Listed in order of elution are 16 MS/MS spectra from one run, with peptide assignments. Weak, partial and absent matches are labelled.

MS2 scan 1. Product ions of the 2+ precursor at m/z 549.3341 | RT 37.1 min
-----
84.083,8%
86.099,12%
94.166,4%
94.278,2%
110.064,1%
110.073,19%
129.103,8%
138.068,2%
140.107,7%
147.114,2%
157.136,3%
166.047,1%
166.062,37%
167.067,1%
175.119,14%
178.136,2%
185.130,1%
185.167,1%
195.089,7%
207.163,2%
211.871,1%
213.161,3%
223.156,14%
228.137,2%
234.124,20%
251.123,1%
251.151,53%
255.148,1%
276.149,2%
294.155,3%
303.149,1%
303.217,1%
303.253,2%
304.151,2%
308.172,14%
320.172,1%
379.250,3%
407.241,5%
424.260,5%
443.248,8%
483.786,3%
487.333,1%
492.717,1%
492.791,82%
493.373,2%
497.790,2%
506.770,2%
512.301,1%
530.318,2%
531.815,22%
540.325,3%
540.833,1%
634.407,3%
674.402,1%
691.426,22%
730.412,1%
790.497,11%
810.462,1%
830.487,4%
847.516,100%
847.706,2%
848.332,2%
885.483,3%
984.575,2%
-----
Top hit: IHGVGFK(prop)KR
Probability correct: 80%
Competing matches: IHGVGFKK(prop)R (5%)
The peaks do not settle the modification site.
Peak annotations (first sequence): 86.099 -> L/I immonium, 110.073 -> H immonium, 175.119 -> y1, 195.089 -> internal HG, 223.156 -> a2, 251.151 -> b2, 294.155 -> internal HGV, 303.217 -> y2, 308.172 -> b3, 407.241 -> b4, 424.260 -> y7^2, 487.333 -> y3, 492.791 -> y8^2, 540.325 -> parent-18^2, 634.407 -> y4, 674.402 -> y5-17, 691.426 -> y5, 790.497 -> y6, 830.487 -> y7-17, 847.516 -> y7, 984.575 -> y8

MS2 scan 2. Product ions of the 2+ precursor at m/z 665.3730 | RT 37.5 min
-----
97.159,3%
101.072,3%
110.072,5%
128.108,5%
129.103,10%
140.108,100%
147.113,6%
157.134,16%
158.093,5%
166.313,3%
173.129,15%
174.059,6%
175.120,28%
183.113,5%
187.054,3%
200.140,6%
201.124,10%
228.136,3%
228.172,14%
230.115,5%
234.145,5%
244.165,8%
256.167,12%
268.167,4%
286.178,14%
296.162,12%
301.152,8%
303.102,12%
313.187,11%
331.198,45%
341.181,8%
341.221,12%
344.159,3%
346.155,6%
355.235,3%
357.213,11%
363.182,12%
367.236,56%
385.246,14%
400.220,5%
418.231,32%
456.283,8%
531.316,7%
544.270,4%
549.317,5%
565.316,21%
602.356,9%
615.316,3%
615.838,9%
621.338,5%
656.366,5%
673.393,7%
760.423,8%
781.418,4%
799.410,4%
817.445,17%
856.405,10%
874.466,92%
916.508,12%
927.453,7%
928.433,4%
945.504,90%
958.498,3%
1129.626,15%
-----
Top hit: VTK(prop)AGGSAALSPSK
Probability correct: 90%
Peak annotations: 129.103 -> y1-18, 147.113 -> y1, 173.129 -> a2, 183.113 -> b2-18, 201.124 -> b2, 228.172 -> internal K(prop)A-28, 230.115 -> internal SAA, 234.145 -> y2, 256.167 -> internal K(prop)A, 268.167 -> internal TK(prop)-18, 286.178 -> internal TK(prop), 313.187 -> y3-18, 331.198 -> y3, 357.213 -> internal TK(prop)A, 367.236 -> b3-18, 385.246 -> b3, 400.220 -> b9^2, 418.231 -> y4, 456.283 -> b4, 531.316 -> y5, 565.316 -> y12^2, 602.356 -> y6, 615.838 -> y13^2, 656.366 -> parent-18^2, 673.393 -> y7, 760.423 -> y8, 781.418 -> b9-18, 817.445 -> y9, 874.466 -> y10, 945.504 -> y11, 1129.626 -> y12

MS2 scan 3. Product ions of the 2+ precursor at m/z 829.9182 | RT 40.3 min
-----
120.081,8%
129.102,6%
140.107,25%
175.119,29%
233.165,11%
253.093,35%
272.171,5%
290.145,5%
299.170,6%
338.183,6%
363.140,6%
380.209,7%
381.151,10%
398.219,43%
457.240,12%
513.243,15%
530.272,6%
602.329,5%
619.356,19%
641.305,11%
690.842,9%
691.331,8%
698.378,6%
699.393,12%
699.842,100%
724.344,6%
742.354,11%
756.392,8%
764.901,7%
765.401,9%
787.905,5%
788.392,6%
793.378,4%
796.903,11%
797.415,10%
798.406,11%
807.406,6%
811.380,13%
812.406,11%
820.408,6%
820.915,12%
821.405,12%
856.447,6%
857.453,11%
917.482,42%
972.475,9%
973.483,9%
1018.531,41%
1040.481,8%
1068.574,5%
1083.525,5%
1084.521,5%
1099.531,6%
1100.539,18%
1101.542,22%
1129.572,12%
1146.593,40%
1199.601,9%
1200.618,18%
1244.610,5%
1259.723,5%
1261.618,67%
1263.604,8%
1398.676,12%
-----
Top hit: FIHDQTSPNPK(prop)YR
Probability correct: 85%
Peak annotations: 120.081 -> F immonium, 175.119 -> y1, 233.165 -> a2, 253.093 -> internal HD, 338.183 -> y2, 380.209 -> b3-18, 381.151 -> internal HDQ, 398.219 -> b3, 513.243 -> b4, 602.329 -> y4-17, 619.356 -> y4, 641.305 -> b5, 690.842 -> y11-18^2, 691.331 -> y11-17^2, 699.842 -> y11^2, 724.344 -> b6-18, 742.354 -> b6, 756.392 -> y12^2, 811.380 -> b7-18, 820.915 -> parent-18^2, 821.405 -> parent-17^2, 917.482 -> y7, 1018.531 -> y8, 1040.481 -> b9, 1129.572 -> y9-17, 1146.593 -> y9, 1261.618 -> y10, 1398.676 -> y11

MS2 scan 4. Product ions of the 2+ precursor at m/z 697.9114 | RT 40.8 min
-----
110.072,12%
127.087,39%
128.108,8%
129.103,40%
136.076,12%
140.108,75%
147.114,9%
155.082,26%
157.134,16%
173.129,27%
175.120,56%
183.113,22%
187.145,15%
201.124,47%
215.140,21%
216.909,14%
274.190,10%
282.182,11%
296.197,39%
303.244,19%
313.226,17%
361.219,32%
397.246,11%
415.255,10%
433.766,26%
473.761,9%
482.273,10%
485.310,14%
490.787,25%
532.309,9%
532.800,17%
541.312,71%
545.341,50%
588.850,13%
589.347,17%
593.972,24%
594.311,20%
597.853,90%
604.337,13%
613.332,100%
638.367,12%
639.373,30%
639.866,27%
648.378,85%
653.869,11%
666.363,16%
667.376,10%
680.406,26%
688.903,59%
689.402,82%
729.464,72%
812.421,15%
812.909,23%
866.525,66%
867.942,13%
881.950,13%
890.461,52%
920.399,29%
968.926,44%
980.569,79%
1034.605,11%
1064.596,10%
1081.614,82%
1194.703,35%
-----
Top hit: VTLTNHK(prop)K(prop)SVR
Probability correct: 90%
Peak annotations: 110.072 -> H immonium, 173.129 -> a2, 175.120 -> y1, 183.113 -> b2-18, 187.145 -> internal TL-28, 201.124 -> b2, 215.140 -> internal TL, 274.190 -> y2, 296.197 -> b3-18, 361.219 -> y3, 397.246 -> b4-18, 415.255 -> b4, 433.766 -> y6^2, 482.273 -> y7-17^2, 490.787 -> y7^2, 532.309 -> y8-18^2, 532.800 -> y8-17^2, 541.312 -> y8^2, 545.341 -> y4, 588.850 -> y9-18^2, 589.347 -> y9-18^2 iso1, 597.853 -> y9^2, 638.367 -> a6, 639.373 -> y10-18^2, 639.866 -> y10-17^2, 648.378 -> y10^2, 666.363 -> b6, 688.903 -> parent-18^2, 689.402 -> parent-17^2, 729.464 -> y5, 866.525 -> y6, 980.569 -> y7, 1034.605 -> b8, 1064.596 -> y8-17, 1081.614 -> y8, 1194.703 -> y9

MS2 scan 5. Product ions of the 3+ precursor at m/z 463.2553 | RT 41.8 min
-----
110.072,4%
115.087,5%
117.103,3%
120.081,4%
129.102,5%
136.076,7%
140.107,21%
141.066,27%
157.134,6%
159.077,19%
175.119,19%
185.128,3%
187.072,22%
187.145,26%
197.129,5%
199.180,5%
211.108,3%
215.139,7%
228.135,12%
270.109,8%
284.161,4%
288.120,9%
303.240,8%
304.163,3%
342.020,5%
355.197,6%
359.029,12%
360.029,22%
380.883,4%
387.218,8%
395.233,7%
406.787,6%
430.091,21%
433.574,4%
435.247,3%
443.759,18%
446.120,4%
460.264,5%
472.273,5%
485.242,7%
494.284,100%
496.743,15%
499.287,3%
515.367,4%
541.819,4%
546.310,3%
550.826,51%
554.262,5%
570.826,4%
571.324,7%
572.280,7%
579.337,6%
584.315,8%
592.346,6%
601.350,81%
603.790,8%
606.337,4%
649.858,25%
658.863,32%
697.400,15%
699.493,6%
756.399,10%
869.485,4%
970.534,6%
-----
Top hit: ADTLTLK(prop)ERER
Probability correct: 90%
Peak annotations: 159.077 -> a2, 175.119 -> y1, 187.072 -> b2, 187.145 -> internal TL-28, 197.129 -> internal TL-18, 215.139 -> internal TL, 270.109 -> b3-18, 288.120 -> b3, 304.163 -> y2, 387.218 -> y5^2, 435.247 -> y6-17^2, 443.759 -> y6^2, 460.264 -> y3, 494.284 -> y7^2, 541.819 -> y8-18^2, 550.826 -> y8^2, 572.280 -> y4-17, 592.346 -> y9-18^2, 601.350 -> y9^2, 649.858 -> y10-18^2, 658.863 -> y10^2, 756.399 -> y5-17, 869.485 -> y6-17, 970.534 -> y7-17

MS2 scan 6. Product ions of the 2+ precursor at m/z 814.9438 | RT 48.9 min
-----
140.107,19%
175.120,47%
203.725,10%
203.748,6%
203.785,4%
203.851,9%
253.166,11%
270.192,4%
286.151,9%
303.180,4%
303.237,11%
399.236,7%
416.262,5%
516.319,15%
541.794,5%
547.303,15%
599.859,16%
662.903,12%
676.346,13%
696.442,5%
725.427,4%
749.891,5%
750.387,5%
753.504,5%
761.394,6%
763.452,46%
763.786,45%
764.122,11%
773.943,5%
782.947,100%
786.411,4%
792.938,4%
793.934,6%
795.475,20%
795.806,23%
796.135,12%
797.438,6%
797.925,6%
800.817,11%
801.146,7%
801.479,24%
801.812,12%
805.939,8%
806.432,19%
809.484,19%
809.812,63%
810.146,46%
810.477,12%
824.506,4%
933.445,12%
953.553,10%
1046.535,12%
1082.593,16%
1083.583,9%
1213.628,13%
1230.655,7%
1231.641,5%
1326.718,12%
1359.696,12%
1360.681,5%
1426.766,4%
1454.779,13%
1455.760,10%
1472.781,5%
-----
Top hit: LREK(prop)LQEEMLQR
Probability correct: 90%
Peak annotations: 175.120 -> y1, 253.166 -> b2-17, 270.192 -> b2, 286.151 -> y2-17, 303.180 -> y2, 399.236 -> b3, 416.262 -> y3, 541.794 -> b8^2, 547.303 -> y4, 676.346 -> y5, 696.442 -> b5, 749.891 -> y11-17^2, 750.387 -> y11-17^2 iso1, 805.939 -> parent-18^2, 806.432 -> parent-17^2, 824.506 -> b6, 933.445 -> y7, 953.553 -> b7, 1046.535 -> y8, 1082.593 -> b8, 1213.628 -> b9, 1230.655 -> y9, 1326.718 -> b10, 1359.696 -> y10, 1454.779 -> b11

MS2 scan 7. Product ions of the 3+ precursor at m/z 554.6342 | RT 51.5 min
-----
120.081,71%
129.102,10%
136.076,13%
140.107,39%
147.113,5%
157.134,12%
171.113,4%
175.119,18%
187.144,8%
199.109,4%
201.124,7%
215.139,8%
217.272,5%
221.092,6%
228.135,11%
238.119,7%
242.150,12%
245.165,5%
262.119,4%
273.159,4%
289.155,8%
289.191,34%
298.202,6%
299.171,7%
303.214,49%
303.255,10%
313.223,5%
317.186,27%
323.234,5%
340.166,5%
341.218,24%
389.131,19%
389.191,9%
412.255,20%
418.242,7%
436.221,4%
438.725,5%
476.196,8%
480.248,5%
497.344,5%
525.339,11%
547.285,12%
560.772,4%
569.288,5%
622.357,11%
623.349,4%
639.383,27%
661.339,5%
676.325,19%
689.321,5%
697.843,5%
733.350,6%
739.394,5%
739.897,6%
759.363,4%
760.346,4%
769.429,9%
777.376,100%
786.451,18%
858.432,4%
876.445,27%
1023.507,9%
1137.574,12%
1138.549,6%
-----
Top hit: (prop)-KGVAINFVTEEDKR
Probability correct: 80%
Competing matches: K(prop)GVAINFVTEEDKR (5%)
The peaks do not settle the modification site.
Peak annotations (first sequence): 120.081 -> F immonium, 157.134 -> a1, 171.113 -> b3^2, 175.119 -> y1, 201.124 -> internal VT, 228.135 -> internal IN, 242.150 -> b2, 262.119 -> internal NF, 299.171 -> internal AIN, 303.214 -> y2, 313.223 -> a3, 341.218 -> b3, 389.191 -> y6^2, 412.255 -> b4, 418.242 -> y3, 438.725 -> y7^2, 497.344 -> a5, 525.339 -> b5, 547.285 -> y4, 560.772 -> y9-17^2, 569.288 -> y9^2, 622.357 -> b6-17, 639.383 -> b6, 661.339 -> y11^2, 676.325 -> y5, 739.394 -> y13^2, 739.897 -> y13^2 iso1, 759.363 -> y6-18, 760.346 -> y6-17, 769.429 -> b7-17, 777.376 -> y6, 786.451 -> b7, 858.432 -> y7-18, 876.445 -> y7, 1023.507 -> y8

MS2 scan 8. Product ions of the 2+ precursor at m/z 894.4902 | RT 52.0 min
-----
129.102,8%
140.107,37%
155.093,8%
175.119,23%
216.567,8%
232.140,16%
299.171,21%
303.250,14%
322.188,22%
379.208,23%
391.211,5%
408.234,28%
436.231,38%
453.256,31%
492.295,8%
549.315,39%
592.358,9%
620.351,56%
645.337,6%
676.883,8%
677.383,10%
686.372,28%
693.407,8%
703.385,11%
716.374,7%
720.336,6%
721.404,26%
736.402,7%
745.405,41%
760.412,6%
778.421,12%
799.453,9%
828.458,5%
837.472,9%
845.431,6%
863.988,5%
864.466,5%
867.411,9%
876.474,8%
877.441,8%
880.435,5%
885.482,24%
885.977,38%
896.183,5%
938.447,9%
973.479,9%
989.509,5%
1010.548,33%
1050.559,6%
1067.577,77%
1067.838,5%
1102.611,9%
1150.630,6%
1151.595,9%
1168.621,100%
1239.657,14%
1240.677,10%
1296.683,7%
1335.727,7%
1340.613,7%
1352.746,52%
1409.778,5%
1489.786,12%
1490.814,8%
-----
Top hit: GGK(prop)HK(prop)TGPNLHGLFGR
Probability correct: 90%
Peak annotations: 175.119 -> y1, 232.140 -> y2, 299.171 -> b3, 322.188 -> internal K(prop)H, 379.208 -> y3, 408.234 -> a4, 436.231 -> b4, 492.295 -> y4, 549.315 -> y5, 592.358 -> a5, 620.351 -> b5, 676.883 -> y12^2, 677.383 -> y12^2 iso1, 686.372 -> y6, 693.407 -> a6, 703.385 -> b6-18, 721.404 -> b6, 736.402 -> y13-18^2, 745.405 -> y13^2, 760.412 -> b7-18, 778.421 -> b7, 799.453 -> y7, 828.458 -> y14-18^2, 837.472 -> y14^2, 885.482 -> parent-18^2, 885.977 -> parent-17^2, 989.509 -> b9, 1010.548 -> y9, 1050.559 -> y10-17, 1067.577 -> y10, 1102.611 -> b10, 1151.595 -> y11-17, 1168.621 -> y11, 1239.657 -> b11, 1296.683 -> b12, 1335.727 -> y12-17, 1352.746 -> y12, 1409.778 -> b13, 1489.786 -> y13

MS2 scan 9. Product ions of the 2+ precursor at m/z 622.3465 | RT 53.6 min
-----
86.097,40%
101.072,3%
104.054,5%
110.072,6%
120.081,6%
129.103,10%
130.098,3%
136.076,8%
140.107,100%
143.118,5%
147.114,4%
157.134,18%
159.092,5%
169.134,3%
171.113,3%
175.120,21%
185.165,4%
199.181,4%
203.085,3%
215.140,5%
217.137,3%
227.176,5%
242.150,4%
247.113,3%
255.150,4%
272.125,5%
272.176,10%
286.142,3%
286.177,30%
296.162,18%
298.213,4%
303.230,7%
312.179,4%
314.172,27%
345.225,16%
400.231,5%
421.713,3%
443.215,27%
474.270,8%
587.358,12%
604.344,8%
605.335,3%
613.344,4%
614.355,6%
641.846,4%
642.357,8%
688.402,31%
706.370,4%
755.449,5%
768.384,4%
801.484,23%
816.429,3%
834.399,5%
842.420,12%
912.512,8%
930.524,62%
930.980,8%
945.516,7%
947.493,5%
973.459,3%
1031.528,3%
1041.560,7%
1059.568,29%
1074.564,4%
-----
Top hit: K(prop)EELTLEGIR
Probability correct: 90%
Peak annotations: 86.097 -> L/I immonium, 143.118 -> internal GI-28, 157.134 -> a1, 171.113 -> internal GI, 175.120 -> y1, 215.140 -> internal LT, 286.177 -> a2, 296.162 -> b2-18, 314.172 -> b2, 345.225 -> y3, 443.215 -> b3, 474.270 -> y4, 587.358 -> y5, 613.344 -> parent-18^2, 688.402 -> y6, 801.484 -> y7, 912.512 -> y8-18, 930.524 -> y8, 1041.560 -> y9-18, 1059.568 -> y9

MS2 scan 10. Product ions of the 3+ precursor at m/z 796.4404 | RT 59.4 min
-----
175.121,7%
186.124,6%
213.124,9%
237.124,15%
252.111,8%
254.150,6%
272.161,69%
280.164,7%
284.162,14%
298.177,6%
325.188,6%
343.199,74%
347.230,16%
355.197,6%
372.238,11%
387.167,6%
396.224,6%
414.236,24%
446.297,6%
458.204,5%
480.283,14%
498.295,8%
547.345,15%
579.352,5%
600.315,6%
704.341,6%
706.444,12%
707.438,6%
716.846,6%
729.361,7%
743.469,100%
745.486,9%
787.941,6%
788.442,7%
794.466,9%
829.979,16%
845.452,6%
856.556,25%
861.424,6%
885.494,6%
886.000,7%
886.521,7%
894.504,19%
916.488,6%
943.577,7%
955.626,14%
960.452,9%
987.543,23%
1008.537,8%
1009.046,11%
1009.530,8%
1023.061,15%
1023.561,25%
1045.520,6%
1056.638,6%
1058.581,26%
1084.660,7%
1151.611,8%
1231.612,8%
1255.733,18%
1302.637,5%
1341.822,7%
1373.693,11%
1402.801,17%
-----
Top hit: SK(prop)AAWEAGKFGNEVIPVTVTVK
Probability correct: 90%
Peak annotations: 186.124 -> internal GK, 254.150 -> b2-18, 272.161 -> b2, 280.164 -> internal PVT-18, 298.177 -> internal PVT, 325.188 -> b3-18, 343.199 -> b3, 347.230 -> y3, 372.238 -> y7^2, 387.167 -> internal AWE, 396.224 -> b4-18, 414.236 -> b4, 446.297 -> y4, 458.204 -> internal AAWE, 498.295 -> internal PVTVT, 547.345 -> y5, 600.315 -> b5, 716.846 -> b13^2, 729.361 -> b6, 743.469 -> y7, 794.466 -> y15^2, 829.979 -> y16^2, 856.556 -> y8, 885.494 -> y17-18^2, 886.000 -> y17-18^2 iso1, 894.504 -> y17^2, 955.626 -> y9, 987.543 -> y18^2, 1023.061 -> y19^2, 1023.561 -> y19^2 iso1, 1058.581 -> y20^2, 1084.660 -> y10, 1255.733 -> y12, 1402.801 -> y13

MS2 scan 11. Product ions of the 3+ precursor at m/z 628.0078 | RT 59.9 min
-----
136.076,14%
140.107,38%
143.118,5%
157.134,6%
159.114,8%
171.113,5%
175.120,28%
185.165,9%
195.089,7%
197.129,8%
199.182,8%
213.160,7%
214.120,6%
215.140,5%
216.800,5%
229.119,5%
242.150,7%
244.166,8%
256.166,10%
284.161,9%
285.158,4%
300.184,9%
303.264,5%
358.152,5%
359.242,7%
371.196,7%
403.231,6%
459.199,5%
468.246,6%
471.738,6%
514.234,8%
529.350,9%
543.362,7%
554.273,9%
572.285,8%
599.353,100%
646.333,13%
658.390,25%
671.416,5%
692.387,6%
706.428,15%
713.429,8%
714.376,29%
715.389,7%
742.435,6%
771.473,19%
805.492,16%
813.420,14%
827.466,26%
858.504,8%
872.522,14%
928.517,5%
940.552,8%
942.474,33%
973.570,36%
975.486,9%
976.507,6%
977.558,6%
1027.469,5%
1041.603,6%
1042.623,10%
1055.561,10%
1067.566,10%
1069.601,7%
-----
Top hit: GHYTIGK(prop)EIIDPVLDR
Probability correct: 90%
Peak annotations: 136.076 -> Y immonium, 143.118 -> internal IG-28, 171.113 -> internal IG, 175.120 -> y1, 185.165 -> internal VL-28, 195.089 -> b2, 197.129 -> internal PV, 213.160 -> internal VL, 215.140 -> internal TI, 229.119 -> internal ID, 242.150 -> internal GK(prop), 300.184 -> y5^2, 358.152 -> b3, 371.196 -> internal GK(prop)E, 403.231 -> y3, 459.199 -> b4, 471.738 -> b8^2, 554.273 -> b5-18, 572.285 -> b5, 599.353 -> y5, 714.376 -> y6, 813.420 -> b7, 827.466 -> y7, 940.552 -> y8, 942.474 -> b8, 1055.561 -> b9, 1069.601 -> y9

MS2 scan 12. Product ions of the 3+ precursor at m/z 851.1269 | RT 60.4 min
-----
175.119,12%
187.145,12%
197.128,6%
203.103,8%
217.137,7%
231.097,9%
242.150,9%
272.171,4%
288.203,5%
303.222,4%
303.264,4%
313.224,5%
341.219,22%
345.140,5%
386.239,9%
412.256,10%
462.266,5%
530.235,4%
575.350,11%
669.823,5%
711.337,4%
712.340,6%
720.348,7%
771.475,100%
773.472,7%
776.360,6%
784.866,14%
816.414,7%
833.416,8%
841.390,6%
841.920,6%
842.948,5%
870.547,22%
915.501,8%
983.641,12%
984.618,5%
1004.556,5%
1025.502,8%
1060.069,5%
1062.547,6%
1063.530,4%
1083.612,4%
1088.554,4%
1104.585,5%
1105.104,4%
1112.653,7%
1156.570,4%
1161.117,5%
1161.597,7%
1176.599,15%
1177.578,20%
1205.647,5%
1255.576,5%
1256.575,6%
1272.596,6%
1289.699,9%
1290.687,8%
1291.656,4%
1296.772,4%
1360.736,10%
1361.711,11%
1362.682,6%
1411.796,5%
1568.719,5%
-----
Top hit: TENAQK(prop)AGHFDK(prop)EIVPVLVSTR
Probability correct: 80%
Peak annotations: 175.119 -> y1, 197.128 -> internal VP, 203.103 -> a2, 231.097 -> b2, 345.140 -> b3, 386.239 -> y7^2, 462.266 -> y4, 575.350 -> y5, 711.337 -> b6-17, 720.348 -> b12^2, 771.475 -> y7, 776.360 -> b13-17^2, 784.866 -> b13^2, 870.547 -> y8, 983.641 -> y9, 1004.556 -> y17^2, 1060.069 -> y18-17^2, 1112.653 -> y10, 1161.117 -> y20^2, 1255.576 -> b11, 1256.575 -> b11 iso1, 1296.772 -> y11, 1411.796 -> y12, 1568.719 -> b13

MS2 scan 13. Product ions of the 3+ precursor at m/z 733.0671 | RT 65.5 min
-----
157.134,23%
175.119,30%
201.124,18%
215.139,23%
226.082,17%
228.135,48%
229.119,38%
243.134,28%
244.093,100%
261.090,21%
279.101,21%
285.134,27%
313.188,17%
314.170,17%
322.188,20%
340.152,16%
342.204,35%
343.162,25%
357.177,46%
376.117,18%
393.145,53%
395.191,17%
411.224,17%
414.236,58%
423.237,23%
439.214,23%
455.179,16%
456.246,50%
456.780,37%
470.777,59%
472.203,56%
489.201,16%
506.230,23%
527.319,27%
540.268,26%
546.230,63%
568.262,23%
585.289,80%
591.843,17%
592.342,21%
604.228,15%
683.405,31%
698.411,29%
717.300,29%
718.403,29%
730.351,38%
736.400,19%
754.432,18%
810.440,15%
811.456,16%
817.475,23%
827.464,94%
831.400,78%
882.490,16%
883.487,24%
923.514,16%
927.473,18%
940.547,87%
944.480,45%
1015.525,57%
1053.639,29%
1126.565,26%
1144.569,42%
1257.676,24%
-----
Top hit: DAGVTESGLNVTLTIRLLMHG
Probability correct: 40%
Peak annotations: 226.082 -> b3-18, 228.135 -> internal AGV, 229.119 -> y4^2, 244.093 -> b3, 343.162 -> b4, 439.214 -> y4-18, 470.777 -> y8^2, 527.319 -> y9^2, 717.300 -> b8, 923.514 -> y8-17, 940.547 -> y8, 1053.639 -> y9, 1126.565 -> b12-18, 1144.569 -> b12

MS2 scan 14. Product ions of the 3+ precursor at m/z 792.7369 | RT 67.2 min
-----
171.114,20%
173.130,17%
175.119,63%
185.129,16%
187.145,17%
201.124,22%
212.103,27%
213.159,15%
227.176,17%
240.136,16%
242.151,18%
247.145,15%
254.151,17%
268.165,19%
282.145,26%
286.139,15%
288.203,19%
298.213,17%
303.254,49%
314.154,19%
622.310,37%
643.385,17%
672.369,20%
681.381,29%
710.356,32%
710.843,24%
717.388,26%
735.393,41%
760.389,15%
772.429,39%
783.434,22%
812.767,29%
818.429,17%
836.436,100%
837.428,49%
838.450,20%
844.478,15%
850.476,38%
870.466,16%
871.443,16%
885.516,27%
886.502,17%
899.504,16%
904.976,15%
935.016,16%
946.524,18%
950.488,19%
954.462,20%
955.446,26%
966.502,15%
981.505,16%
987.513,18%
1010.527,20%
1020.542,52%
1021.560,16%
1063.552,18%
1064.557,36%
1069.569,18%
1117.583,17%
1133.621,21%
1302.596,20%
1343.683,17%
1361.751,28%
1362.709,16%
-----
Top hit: MSLFYAEATPMLK(prop)TLSDATTK at M+1
Probability correct: 40%
Peak annotations: 314.154 -> b3-18, 622.310 -> y6, 672.369 -> y12-18^2, 681.381 -> y12^2, 717.388 -> y7-18, 735.393 -> y7, 818.429 -> y8-18, 836.436 -> y8, 1020.542 -> y9, 1133.621 -> y10, 1361.751 -> y12

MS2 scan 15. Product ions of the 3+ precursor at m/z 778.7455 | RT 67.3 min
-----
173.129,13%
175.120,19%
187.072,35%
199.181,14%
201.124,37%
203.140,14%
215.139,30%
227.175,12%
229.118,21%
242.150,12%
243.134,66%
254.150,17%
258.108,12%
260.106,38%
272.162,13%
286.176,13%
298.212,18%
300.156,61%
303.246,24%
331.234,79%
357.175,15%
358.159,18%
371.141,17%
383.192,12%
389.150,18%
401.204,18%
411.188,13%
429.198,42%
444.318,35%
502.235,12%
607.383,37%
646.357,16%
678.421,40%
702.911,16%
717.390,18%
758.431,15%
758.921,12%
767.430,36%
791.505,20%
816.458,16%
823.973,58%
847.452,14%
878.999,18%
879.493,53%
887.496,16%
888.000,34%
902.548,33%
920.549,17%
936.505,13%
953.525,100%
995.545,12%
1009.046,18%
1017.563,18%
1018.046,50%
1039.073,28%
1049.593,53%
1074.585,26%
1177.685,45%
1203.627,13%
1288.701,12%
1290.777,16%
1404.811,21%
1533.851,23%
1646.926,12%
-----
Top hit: ADLEMQIENLKEELAYLK(prop)K
Probability correct: 80%
Competing matches: ADLEMQIENLKEELAYLKK(prop) (10%)
The peaks do not settle the modification site.
Peak annotations (first sequence): 187.072 -> b2, 201.124 -> internal DL-28, 215.139 -> internal LE-28, 229.118 -> internal DL, 242.150 -> internal QI, 243.134 -> internal LE, 260.106 -> internal MQ, 272.162 -> a3, 298.212 -> internal LK(prop), 300.156 -> b3, 331.234 -> y2, 357.175 -> internal IEN, 358.159 -> internal DLE, 371.141 -> internal EMQ-18, 389.150 -> internal EMQ, 401.204 -> a4, 411.188 -> b4-18, 429.198 -> b4, 444.318 -> y3, 502.235 -> internal LEMQ, 607.383 -> y4, 678.421 -> y5, 702.911 -> y11^2, 758.431 -> y12-18^2, 758.921 -> y12-17^2, 767.430 -> y12^2, 791.505 -> y6, 823.973 -> y13^2, 878.999 -> y14-18^2, 879.493 -> y14-17^2, 888.000 -> y14^2, 920.549 -> y7, 953.525 -> y15^2, 1009.046 -> y16-18^2, 1018.046 -> y16^2, 1049.593 -> y8, 1074.585 -> y17^2, 1177.685 -> y9, 1290.777 -> y10, 1404.811 -> y11, 1533.851 -> y12, 1646.926 -> y13

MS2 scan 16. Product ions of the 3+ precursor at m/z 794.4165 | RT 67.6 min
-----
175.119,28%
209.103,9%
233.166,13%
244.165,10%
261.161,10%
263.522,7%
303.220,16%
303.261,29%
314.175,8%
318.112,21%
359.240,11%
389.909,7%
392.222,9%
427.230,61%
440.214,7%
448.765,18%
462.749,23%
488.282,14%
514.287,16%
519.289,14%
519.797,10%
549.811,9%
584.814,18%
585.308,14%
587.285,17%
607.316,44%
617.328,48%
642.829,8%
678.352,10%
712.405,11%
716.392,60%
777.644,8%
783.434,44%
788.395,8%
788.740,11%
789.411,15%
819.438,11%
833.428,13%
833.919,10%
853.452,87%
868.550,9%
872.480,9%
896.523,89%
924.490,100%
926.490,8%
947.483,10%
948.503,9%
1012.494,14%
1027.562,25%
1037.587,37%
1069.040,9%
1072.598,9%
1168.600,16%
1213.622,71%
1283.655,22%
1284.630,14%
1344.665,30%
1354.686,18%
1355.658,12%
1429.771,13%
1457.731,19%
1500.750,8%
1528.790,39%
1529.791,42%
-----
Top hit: K(prop)RLEEALMADMLAHVEELAR
Probability correct: 70%
Competing matches: (prop)-KRLEEALMADMLAHVEELAR (10%)
The peaks do not settle the modification site.
Peak annotations (first sequence): 175.119 -> y1, 209.103 -> internal AH, 318.112 -> internal MAD, 359.240 -> y3, 392.222 -> b6^2, 427.230 -> y7^2, 448.765 -> b7^2, 462.749 -> y8^2, 488.282 -> y4, 514.287 -> b8^2, 519.289 -> y9^2, 549.811 -> b9^2, 584.814 -> y10^2, 607.316 -> b10^2, 617.328 -> y5, 712.405 -> b5, 716.392 -> y6, 783.434 -> b6, 788.740 -> parent-17^3, 833.428 -> b14^2, 853.452 -> y7, 896.523 -> b7, 924.490 -> y8, 947.483 -> b16^2, 1012.494 -> y18-17^2, 1027.562 -> b8, 1037.587 -> y9, 1168.600 -> y10, 1213.622 -> b10, 1283.655 -> y11, 1344.665 -> b11, 1354.686 -> y12, 1457.731 -> b12, 1528.790 -> b13, 1529.791 -> b13 iso1

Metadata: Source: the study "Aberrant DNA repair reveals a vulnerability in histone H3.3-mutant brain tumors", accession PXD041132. Sample source (organism): Homo sapiens. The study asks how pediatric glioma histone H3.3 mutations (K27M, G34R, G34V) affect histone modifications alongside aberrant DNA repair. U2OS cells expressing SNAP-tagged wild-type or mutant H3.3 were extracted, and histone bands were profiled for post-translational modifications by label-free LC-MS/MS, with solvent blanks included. Conditions of this sample: strain: U2OS; material: cells (histone gel bands from total extract). Digestion: trypsin. Fragment spectra were generated by HCD and measured on Q Exactive HF.